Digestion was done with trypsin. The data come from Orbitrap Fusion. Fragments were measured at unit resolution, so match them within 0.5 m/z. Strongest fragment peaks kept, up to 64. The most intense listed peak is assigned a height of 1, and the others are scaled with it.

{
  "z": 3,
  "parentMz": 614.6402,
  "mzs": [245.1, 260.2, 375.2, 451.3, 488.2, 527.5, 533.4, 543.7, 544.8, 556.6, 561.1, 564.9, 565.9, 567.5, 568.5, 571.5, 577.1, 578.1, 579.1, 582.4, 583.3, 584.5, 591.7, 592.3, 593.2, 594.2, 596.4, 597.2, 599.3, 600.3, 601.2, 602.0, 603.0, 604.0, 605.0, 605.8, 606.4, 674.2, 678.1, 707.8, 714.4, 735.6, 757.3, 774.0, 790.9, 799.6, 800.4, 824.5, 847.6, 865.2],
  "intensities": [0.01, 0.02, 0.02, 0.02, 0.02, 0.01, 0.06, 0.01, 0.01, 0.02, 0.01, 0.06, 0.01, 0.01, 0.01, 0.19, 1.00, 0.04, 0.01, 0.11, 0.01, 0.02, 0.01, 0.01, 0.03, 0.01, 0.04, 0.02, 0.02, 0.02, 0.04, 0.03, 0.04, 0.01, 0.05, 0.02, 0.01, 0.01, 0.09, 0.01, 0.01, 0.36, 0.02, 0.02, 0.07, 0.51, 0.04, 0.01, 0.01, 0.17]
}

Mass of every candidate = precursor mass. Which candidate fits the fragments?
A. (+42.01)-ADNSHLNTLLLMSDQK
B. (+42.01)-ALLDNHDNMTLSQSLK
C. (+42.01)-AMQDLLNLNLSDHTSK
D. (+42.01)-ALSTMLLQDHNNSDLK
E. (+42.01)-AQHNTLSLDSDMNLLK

The answer is C, (+42.01)-AMQDLLNLNLSDHTSK.

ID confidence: 99%
What each peak is:
577.1 y15+++
799.6 y14++
735.6 y13++
865.2 y15++
678.1 y12++
533.4 y14+++
564.9 y10++
601.2 b5
488.2 b4